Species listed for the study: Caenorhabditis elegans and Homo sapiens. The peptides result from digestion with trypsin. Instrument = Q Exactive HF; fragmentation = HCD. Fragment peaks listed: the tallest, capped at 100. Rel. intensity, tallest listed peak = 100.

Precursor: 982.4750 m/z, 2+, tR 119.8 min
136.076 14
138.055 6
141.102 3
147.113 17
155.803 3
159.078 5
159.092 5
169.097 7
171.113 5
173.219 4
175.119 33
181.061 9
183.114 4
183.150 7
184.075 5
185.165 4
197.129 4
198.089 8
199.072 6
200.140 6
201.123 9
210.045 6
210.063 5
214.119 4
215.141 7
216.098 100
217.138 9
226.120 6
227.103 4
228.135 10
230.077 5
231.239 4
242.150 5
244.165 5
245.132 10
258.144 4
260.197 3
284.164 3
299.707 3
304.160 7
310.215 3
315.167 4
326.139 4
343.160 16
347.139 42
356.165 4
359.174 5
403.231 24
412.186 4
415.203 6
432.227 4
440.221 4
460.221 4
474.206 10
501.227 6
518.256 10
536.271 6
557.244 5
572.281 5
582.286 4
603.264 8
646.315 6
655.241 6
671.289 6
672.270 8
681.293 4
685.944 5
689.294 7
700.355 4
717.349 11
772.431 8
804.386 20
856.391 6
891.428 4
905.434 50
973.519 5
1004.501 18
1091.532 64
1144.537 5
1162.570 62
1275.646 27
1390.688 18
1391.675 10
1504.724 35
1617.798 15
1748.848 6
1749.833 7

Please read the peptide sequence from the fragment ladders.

The uncharged mass of the precursor at m/z 982.4750 (2+) is 1962.935 Da.

y series from the C-terminal end, starting value H2O + H+ (19.018):
y1 175.119: +156.101 = R
y2 304.160: +129.041 = E
y3 403.231: +99.071 = V
y4 518.256: +115.025 = D
y5 646.315: +128.059 = Q
y6 717.349: +71.034 = A
y7 804.386: +87.037 = S
y8 905.434: +101.048 = T
y9 1004.501: +99.067 = V
y10 1091.532: +87.031 = S
y11 1162.570: +71.038 = A
y12 1275.646: +113.076 = L/I
y13 1390.688: +115.042 = D
y14 1504.724: +114.036 = N
y15 1617.798: +113.074 = L/I
y16 1748.848: +131.050 = M
The gap from the last y ion to the whole peptide (MH+) is 215.09, which corresponds to a mass that would fit N + T, or Q + S

The b ladder begins at 1.007 (a proton) and is read from the N-terminus:
b2 216.098: +215.091 = a mass that would fit N + T, or Q + S
b3 347.139: +131.041 = M
b4 460.221: +113.082 = L/I
b6 689.294: +229.073 = a mass that would fit D + N

Putting the steps together: (215.091 Da)MLNDLASVTSAQDVER. This is not a full sequence. Read L as L or I.

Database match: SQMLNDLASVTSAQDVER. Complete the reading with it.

The gap of 215.091 is SQ, calculated 215.091.
Total: 1962.932 Da calculated, 1962.935 Da from the precursor.

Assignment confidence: 99%
Ions assigned:
- b2, 216.098
- y10, 1091.532
- y11, 1162.570
- y8, 905.434
- b3, 347.139
- y14, 1504.724
- y1, 175.119
- y12, 1275.646
- y3, 403.231
- y7, 804.386
- y13, 1390.688
- y9, 1004.501
- int. LND, 343.160
- y15, 1617.798
- y6, 717.349
- y4, 518.256
- int. LN, 228.135
- int. ML, 245.132
- int. ML-CO, 217.138
- int. VT, 201.123
- b2-H2O, 198.089
- b6-NH3, 672.270
- b6, 689.294
- y2, 304.160
- y4-NH3, 501.227
- b2-NH3, 199.072
- b6-H2O, 671.289
- int. LN-CO, 200.140
- y5, 646.315
- y16, 1748.848
- b8-NH3, 856.391
- int. AS, 159.078
- int. ND, 230.077
- int. MLN, 359.174
- b5-NH3, 557.244
- b4, 460.221
- a4, 432.227
- int. ASV, 258.144
- int. VT-H2O, 183.114